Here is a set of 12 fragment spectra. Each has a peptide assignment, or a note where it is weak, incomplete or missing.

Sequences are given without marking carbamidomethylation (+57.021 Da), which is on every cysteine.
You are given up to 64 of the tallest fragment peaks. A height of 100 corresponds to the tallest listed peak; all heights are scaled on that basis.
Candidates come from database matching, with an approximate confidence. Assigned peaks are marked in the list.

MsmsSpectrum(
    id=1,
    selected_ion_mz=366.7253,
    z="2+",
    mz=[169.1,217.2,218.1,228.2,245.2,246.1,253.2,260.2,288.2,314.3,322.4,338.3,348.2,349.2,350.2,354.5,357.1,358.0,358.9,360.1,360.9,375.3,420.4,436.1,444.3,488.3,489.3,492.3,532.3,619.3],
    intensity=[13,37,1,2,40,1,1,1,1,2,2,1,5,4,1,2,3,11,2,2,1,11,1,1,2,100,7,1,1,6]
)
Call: none found
Observed mass: 731.436 Da

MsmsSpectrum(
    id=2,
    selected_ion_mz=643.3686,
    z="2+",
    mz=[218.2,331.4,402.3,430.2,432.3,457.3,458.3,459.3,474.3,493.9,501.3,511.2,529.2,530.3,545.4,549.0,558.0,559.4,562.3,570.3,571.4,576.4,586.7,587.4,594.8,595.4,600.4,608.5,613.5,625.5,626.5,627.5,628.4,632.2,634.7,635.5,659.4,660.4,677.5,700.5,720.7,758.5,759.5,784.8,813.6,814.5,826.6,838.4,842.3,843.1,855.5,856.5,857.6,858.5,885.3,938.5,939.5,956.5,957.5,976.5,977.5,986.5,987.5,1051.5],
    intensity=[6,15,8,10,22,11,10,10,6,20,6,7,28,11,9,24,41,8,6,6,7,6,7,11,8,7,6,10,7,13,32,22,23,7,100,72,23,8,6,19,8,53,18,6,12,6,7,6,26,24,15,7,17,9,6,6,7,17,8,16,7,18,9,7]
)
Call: unassigned
Observed mass: 1284.723 Da

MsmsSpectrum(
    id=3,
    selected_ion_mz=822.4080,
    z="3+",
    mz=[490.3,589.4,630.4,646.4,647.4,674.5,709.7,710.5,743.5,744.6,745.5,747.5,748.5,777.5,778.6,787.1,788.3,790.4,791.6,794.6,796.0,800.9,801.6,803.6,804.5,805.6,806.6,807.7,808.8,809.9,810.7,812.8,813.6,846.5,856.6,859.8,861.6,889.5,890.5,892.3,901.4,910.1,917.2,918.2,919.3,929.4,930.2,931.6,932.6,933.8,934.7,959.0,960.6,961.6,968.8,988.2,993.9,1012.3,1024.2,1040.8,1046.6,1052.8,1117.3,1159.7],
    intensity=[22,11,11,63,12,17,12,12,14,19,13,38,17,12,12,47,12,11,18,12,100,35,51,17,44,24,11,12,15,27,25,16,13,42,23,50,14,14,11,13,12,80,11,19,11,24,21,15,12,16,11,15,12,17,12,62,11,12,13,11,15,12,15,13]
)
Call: no reliable match
Observed mass: 2464.202 Da

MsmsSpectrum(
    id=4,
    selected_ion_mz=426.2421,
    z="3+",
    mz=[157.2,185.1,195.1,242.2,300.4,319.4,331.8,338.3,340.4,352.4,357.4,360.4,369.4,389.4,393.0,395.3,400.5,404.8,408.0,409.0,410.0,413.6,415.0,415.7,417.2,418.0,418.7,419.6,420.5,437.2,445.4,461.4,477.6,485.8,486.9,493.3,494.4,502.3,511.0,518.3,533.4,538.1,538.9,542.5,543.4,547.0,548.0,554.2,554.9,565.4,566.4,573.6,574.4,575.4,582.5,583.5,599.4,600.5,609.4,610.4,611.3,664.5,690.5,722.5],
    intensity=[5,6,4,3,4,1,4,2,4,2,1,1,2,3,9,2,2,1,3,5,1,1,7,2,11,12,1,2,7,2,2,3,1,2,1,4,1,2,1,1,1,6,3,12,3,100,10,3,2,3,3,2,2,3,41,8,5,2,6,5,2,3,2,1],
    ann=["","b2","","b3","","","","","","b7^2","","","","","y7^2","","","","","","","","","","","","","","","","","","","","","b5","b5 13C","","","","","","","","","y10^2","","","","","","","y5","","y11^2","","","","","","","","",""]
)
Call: LAGNHPLLTGQR
Estimated confidence: 99%
Elemental formula: C55H93N19O16
Intensity explained: 47%
Backbone bonds with an ion: 5 of 11
Observed mass: 1275.704 Da

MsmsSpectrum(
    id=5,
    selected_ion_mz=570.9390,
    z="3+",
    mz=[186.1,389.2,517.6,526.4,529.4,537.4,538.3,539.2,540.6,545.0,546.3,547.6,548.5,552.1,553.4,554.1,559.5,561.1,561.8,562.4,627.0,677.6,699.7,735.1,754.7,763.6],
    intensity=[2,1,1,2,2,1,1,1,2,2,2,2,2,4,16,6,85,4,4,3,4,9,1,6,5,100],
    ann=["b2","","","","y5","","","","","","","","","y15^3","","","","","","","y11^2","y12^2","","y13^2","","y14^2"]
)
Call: GQGDTNSQEQHPVVSK
Estimated confidence: 90%
Elemental formula: C69H111N23O28
Intensity explained: 48%
Backbone bonds with an ion: 6 of 15
Observed mass: 1709.795 Da

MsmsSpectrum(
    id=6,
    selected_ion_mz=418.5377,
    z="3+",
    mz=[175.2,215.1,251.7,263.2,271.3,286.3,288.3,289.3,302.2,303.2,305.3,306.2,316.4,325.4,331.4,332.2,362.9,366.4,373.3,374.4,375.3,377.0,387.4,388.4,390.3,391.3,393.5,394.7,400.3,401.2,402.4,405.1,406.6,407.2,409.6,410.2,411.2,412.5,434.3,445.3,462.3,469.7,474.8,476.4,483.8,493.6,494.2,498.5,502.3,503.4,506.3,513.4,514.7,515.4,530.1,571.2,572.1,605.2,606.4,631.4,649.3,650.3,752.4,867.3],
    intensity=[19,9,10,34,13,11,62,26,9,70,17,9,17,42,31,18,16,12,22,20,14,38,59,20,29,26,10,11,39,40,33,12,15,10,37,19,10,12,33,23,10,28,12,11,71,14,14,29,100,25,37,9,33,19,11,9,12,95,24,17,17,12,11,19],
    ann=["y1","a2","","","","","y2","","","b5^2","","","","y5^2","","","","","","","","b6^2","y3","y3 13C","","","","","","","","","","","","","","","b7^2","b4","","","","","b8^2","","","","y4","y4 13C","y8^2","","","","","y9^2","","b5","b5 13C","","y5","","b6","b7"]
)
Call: IEMACFDVIR
Estimated confidence: 99%
Elemental formula: C54H88N14O16S2
Intensity explained: 49%
Backbone bonds with an ion: 8 of 9
Observed mass: 1252.591 Da

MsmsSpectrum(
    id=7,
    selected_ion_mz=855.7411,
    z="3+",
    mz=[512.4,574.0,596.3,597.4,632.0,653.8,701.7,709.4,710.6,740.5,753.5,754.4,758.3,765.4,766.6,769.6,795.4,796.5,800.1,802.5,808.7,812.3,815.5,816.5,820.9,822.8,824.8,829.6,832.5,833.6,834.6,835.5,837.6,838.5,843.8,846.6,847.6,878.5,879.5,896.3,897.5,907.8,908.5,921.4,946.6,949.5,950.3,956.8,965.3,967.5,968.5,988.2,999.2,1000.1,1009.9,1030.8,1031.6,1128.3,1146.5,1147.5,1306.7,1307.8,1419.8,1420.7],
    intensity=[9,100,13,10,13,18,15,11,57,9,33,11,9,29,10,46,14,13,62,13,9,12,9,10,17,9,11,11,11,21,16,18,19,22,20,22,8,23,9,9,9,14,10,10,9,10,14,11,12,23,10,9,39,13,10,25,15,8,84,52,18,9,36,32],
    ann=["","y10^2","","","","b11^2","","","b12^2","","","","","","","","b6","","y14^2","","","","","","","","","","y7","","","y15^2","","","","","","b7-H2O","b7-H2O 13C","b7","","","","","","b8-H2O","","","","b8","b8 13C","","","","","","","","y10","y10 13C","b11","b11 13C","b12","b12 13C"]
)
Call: LSNM(+15.99)FWTAPELIPGCNTLDDVR
Estimated confidence: 90%
Elemental formula: C112H173N29O36S2
Intensity explained: 47%
Backbone bonds with an ion: 6 of 21
Observed mass: 2564.201 Da

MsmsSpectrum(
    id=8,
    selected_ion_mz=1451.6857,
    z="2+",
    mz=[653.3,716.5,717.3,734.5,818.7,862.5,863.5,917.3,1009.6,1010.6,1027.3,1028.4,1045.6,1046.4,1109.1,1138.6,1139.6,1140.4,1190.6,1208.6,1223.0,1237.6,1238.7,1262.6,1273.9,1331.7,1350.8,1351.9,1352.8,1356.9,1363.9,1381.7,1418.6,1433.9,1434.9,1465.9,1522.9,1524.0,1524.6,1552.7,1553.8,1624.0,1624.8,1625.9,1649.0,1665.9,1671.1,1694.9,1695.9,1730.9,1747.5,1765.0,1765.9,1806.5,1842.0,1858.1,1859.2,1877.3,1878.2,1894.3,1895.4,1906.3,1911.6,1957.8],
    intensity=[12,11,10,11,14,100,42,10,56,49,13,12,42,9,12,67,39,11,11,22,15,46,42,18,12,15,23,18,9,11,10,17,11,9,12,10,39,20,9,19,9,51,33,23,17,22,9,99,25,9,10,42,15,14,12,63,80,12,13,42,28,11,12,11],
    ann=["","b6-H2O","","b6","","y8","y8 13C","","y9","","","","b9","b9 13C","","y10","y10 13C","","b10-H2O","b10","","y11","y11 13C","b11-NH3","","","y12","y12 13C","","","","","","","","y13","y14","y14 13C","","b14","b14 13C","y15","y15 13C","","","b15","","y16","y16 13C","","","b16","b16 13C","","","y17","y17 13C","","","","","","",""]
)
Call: MMQTNQPDVYATGDIVEFPLFSVGDK
Estimated confidence: 90%
Elemental formula: C129H196N30O42S2
Intensity explained: 69%
Backbone bonds with an ion: 11 of 25
Observed mass: 2901.357 Da

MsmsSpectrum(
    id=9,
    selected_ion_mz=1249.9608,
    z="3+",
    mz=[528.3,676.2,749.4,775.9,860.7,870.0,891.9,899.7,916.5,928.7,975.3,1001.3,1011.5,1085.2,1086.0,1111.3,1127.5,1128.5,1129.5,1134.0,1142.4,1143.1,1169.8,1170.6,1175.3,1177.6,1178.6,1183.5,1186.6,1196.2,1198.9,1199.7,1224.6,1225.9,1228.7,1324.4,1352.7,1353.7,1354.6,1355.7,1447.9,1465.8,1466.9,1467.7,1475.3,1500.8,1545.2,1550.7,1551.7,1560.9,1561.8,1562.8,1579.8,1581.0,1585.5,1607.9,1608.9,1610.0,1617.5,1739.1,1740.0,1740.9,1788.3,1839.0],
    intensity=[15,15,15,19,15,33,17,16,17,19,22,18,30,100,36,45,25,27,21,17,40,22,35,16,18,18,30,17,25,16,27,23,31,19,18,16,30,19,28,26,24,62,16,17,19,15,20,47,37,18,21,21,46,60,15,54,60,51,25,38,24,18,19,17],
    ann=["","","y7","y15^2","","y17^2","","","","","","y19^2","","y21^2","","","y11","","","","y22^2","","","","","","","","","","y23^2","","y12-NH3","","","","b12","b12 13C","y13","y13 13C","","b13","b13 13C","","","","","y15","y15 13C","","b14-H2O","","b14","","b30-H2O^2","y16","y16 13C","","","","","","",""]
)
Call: ELPDEDKIELAVINPAYVMGPVINGSM(+15.99)STSSEVVK
Estimated confidence: 90%
Elemental formula: C163H267N39O57S2
Intensity explained: 44%
Backbone bonds with an ion: 10 of 34
Observed mass: 3746.861 Da

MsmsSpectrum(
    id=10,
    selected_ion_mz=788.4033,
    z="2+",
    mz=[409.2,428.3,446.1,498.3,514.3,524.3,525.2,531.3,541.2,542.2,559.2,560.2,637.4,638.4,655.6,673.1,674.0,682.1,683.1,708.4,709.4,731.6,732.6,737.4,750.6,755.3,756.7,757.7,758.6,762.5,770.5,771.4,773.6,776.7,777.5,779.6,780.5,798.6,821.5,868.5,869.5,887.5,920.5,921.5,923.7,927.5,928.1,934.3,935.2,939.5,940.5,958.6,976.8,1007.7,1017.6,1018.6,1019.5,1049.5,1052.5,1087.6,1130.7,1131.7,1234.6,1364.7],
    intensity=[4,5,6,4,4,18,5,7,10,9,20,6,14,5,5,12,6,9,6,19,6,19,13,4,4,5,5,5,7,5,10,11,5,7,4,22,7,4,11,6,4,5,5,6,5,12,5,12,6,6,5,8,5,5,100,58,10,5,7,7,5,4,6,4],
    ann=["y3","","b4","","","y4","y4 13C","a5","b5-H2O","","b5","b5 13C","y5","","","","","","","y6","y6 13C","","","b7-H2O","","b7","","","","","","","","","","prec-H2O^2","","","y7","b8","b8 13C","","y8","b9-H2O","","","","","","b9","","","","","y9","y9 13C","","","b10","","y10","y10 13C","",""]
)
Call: SENDLPVLAIDSFR
Estimated confidence: 99%
Elemental formula: C69H110N18O24
Intensity explained: 57%
Backbone bonds with an ion: 8 of 13
Observed mass: 1574.792 Da

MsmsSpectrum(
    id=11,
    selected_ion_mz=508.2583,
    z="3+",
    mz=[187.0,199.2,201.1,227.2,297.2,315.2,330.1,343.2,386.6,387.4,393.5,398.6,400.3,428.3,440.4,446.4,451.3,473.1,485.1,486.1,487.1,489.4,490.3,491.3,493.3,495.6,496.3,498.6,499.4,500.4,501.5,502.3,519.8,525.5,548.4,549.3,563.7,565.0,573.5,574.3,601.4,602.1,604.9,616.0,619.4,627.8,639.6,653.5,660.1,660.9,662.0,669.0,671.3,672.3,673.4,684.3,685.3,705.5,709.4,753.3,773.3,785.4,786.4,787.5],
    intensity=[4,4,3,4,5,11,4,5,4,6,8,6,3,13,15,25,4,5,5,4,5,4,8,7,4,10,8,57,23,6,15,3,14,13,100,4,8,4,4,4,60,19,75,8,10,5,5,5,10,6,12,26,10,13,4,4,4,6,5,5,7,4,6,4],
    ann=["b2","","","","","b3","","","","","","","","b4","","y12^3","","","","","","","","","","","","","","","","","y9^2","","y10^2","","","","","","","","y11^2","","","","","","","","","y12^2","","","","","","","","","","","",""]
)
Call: DAQIGGLNVDHEVR
Estimated confidence: 90%
Elemental formula: C63H103N21O23
Intensity explained: 36%
Backbone bonds with an ion: 4 of 13
Observed mass: 1521.753 Da

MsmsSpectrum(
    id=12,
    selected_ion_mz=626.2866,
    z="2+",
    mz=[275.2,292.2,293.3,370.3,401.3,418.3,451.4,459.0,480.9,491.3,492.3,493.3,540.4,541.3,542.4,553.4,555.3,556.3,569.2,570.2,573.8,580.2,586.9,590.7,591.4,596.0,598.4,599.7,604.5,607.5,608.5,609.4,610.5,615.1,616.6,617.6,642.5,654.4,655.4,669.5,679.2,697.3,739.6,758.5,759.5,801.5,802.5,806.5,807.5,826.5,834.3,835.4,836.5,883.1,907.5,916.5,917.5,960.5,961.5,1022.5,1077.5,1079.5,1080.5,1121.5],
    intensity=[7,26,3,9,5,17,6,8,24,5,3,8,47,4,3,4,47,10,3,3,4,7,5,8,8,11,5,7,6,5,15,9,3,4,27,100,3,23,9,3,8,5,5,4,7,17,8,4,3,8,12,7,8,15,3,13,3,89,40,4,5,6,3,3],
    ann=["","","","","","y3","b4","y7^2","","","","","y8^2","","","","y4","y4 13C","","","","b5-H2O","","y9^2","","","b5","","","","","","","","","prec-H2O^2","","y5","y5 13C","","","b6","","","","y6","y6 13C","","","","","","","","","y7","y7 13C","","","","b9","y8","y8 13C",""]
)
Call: ATYDFVHNER
Estimated confidence: 90%
Elemental formula: C55H78N16O18
Intensity explained: 44%
Backbone bonds with an ion: 8 of 9
Observed mass: 1250.559 Da

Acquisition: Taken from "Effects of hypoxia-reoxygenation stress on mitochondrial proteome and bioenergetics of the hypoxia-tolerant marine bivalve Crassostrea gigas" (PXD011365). The sample comes from Magallana gigas. Cleaved with trypsin. Fragment masses are of low resolution, good to about 0.5 m/z.